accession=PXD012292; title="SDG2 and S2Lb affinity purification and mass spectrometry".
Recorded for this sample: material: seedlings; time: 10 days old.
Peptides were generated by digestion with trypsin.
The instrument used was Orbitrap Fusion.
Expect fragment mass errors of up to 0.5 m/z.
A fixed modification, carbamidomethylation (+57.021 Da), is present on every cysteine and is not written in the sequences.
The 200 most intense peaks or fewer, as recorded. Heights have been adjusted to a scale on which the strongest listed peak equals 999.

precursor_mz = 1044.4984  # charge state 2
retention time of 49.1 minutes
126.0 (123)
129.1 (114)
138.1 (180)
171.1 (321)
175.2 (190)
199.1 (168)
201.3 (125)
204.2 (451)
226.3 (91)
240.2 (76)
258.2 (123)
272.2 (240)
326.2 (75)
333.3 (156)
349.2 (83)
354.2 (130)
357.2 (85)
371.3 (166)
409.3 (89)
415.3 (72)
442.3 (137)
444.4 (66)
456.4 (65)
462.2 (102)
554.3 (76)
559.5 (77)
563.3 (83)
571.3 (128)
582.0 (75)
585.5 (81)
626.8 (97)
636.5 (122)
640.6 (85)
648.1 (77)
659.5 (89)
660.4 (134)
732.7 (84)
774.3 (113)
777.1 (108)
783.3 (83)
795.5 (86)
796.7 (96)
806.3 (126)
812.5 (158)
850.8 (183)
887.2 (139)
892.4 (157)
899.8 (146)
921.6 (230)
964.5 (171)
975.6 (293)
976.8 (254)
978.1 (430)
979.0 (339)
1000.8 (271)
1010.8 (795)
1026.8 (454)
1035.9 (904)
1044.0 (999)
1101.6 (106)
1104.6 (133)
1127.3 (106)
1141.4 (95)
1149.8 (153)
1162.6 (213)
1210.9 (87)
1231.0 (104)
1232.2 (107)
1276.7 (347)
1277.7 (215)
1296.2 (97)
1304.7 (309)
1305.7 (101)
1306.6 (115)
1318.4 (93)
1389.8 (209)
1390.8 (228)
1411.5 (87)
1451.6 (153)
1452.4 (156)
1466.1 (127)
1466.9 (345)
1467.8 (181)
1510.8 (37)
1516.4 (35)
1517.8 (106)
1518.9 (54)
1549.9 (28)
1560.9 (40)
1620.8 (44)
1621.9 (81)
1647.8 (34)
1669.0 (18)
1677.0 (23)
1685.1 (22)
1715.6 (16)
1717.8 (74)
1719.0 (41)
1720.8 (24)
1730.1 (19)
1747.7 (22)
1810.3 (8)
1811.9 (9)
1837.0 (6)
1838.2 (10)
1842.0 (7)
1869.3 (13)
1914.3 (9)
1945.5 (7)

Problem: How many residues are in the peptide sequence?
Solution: The peptide is 18 residues long.

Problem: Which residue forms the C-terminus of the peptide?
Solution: R, arginine.

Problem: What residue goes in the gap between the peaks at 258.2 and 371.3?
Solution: The step is 113.1; leucine or isoleucine (L/I) has residue mass 113.1 and matches it.

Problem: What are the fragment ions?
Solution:
175.2 y1
240.2 b2-H2O
258.2 b2
333.3 y3
354.2 b3-NH3
371.3 b3
442.3 b4
444.4 y4-H2O
462.2 y4
554.3 b5-NH3
563.3 y5
571.3 b5
582.0 y10++
795.5 b7-NH3
806.3 y7
812.5 b7
921.6 y8
1035.9 precursor-H2O++
1149.8 b10-H2O
1162.6 y10
1276.7 y11
1277.7 y11 M+1
1389.8 y12
1390.8 y12 M+1
1517.8 y13
1518.9 y13 M+1
1717.8 y15
1719.0 y15 M+1

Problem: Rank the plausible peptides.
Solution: QEIAEQLNLQDNETEASR
P(correct): 0.99

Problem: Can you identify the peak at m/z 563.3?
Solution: The signal at m/z 563.3 corresponds to y5, namely the last 5 residues (TEASR), charge 1+.

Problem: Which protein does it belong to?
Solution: AP-3 complex subunit delta (DELTA-ADR, Q9C744), residues 593 to 610 (not unique: other genes encoding it, 2).

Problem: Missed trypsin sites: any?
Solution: No missed cleavages.

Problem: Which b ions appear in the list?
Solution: b2, b3, b4, b5 and b7.